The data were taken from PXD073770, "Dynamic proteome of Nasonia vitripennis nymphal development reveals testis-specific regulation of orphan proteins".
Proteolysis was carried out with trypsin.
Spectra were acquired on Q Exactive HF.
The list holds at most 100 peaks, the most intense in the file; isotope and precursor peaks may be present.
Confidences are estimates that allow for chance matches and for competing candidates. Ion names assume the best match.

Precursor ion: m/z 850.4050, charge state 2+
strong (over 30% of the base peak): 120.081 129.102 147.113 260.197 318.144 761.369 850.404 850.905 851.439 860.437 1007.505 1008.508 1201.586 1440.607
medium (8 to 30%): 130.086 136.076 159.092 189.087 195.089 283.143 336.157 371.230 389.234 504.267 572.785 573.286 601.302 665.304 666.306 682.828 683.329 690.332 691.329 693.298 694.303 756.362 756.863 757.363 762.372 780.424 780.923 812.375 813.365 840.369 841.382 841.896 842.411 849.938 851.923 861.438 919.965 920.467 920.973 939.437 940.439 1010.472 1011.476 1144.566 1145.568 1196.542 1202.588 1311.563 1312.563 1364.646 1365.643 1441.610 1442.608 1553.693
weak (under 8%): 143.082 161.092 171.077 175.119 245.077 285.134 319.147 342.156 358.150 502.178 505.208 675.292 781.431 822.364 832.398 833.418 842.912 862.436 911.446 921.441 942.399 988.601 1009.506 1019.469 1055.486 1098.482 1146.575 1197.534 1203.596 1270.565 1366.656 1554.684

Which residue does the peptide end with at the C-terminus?
Lysine, written K.

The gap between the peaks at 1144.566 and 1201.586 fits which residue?
The distance between the peaks is 57.020, which fits the residue mass of glycine (G), 57.021.

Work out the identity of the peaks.
850.404 = parent 2+, 850.905 = parent 2+ M+1, 1007.505 = y9, 147.113 = y1, 120.081 = immonium F, 318.144 = b3-H2O, 761.369 = y7, 260.197 = y2, 860.437 = y8, 1201.586 = y11, 129.102 = y1-H2O, 1440.607 = b13, 1008.508 = y9 M+1, 840.369 = b7, 690.332 = y6, 1202.588 = y11 M+1, 130.086 = y1-NH3, 939.437 = b8, 693.298 = b6, 1441.610 = b13 M+1, 665.304 = a6, 756.362 = y13 2+, 861.438 = y8 M+1, 1010.472 = b9, 1144.566 = y10, 572.785 = y10 2+, 756.863 = y13 2+ M+1, 762.372 = y7 M+1, 1311.563 = b12, 336.157 = b3, 940.439 = b8 M+1, 1145.568 = y10 M+1, 504.267 = y4, 682.828 = y12 2+, 812.375 = a7, 1011.476 = b9 M+1, 1364.646 = y12, 371.230 = y3-H2O, 189.087 = b2, 841.896 = parent-NH3 2+, 1365.643 = y12 M+1, 683.329 = y12 2+ M+1, 573.286 = y10 2+ M+1, 136.076 = immonium Y, 1312.563 = b12 M+1, 601.302 = y11 2+, 666.306 = a6 M+1, 757.363 = y13 2+ M+2, 694.303 = b6 M+1, 691.329 = y6 M+1, 1553.693 = b14, 195.089 = GH internal, 1442.608 = b13 M+2, 1196.542 = b11, 358.150 = YGH internal, 675.292 = b6-H2O, 1009.506 = y9 M+2, 319.147 = b3-H2O M+1, 245.077 = ED internal, 1554.684 = b14 M+1, 1203.596 = y11 M+2, 911.446 = a8, 342.156 = GHF internal, 161.092 = a2, 171.077 = b2-H2O, 822.364 = b7-H2O, 285.134 = HF internal, 862.436 = y8 M+2, 1366.656 = y12 M+2, 1146.575 = y10 M+2

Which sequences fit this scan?
* STFYGHFVAGEDEIK: very strong

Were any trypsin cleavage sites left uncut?
No site was missed.

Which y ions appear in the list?
y1, y2, y4, y6, y7, y8, y9, y10, y11, y12 and y13.